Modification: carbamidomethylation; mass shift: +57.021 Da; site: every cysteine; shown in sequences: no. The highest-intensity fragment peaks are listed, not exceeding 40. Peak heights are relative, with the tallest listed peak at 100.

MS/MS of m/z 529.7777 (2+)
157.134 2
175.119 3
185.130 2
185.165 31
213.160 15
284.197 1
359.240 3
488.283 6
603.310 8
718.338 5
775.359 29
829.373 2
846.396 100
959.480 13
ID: VLAGDDEALR - almost certain, 99%
PTMs: none; Calculated monoisotopic mass: 1057.5404 Da; Precursor mass error: +0.4 ppm; Explained intensity: 100%; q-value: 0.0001; Measured neutral mass: 1057.541 Da; Residues whose order the peaks leave open: A8-L9
Labelled peaks:
157.134 2 int(LA-CO)
175.119 3 y_1
185.130 2 int(LA)
185.165 31 a_2
213.160 15 b_2
284.197 1 b_3
359.240 3 y_3
488.283 6 y_4
603.310 8 y_5
718.338 5 y_6
775.359 29 y_7
829.373 2 y_8-NH3
846.396 100 y_8
959.480 13 y_9

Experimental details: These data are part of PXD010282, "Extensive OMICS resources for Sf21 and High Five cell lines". The study covers Spodoptera frugiperda and Trichoplusia ni. Conditions of this sample: strain: High Five; material: cells; extract: tryptic peptides, high pH reversed-phase prefractionated; method: MaxQuant Andromeda peak list, HCD FTMS. Proteolytic enzyme: trypsin. The peak lists were processed by MaxQuant, which moves fragments of known charge to their 1+ m/z.